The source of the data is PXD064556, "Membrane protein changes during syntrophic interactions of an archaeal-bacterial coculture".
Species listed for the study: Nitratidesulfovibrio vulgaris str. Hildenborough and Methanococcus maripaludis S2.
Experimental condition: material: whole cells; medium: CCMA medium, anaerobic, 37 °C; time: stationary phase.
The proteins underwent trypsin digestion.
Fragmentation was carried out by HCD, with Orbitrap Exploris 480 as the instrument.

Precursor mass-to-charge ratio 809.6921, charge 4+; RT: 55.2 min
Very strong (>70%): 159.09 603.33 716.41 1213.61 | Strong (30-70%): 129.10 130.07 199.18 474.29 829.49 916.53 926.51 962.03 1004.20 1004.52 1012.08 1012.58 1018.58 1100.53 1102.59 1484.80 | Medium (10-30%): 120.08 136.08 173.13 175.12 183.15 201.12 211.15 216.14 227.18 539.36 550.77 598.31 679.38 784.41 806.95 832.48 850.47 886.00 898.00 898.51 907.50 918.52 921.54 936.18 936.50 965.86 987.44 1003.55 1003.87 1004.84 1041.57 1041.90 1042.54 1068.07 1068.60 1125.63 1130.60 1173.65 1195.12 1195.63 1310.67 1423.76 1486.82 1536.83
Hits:
1) ILDATGRDEELPLLSKPDVAWSILEWLR	confident, 99%
Precursor mass error: +3.2 ppm; Matched intensity: 64%; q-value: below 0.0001; Protein match: Coenzyme A biosynthesis bifunctional protein CoaBC (coaBC, Q725S1); Protein positions: 375-402; Taxon: Nitratidesulfovibrio vulgaris
Interpreted peaks: immonium W = 159.09, int LS-CO = 173.13, y1 = 175.12, int LP-CO = 183.15, a2 = 199.18, int LS = 201.12, int LP = 211.15, int SK = 216.14, b2 = 227.18, y3 = 474.29, int PLLSK = 539.36, b10 2+ = 550.77, b11-H2O 2+ = 598.31, y4 = 603.33, y5 = 716.41, y13 2+ = 806.95, y6 = 829.49, y14 2+ = 850.47, y15-H2O 2+ = 898.00, y7-H2O = 898.51, y7 = 916.53, y26 3+ = 1003.87, y26 3+ iso1 = 1004.20, y17 2+ = 1012.08, y17 2+ iso1 = 1012.58, y27 3+ = 1041.57, y27 3+ iso1 = 1041.90, b10 = 1100.53, y9 = 1173.65, b22-H2O 2+ = 1195.12, b22-NH3 2+ = 1195.63, b11 = 1213.61, b12 = 1310.67, b13 = 1423.76, y12 = 1484.80, b14 = 1536.83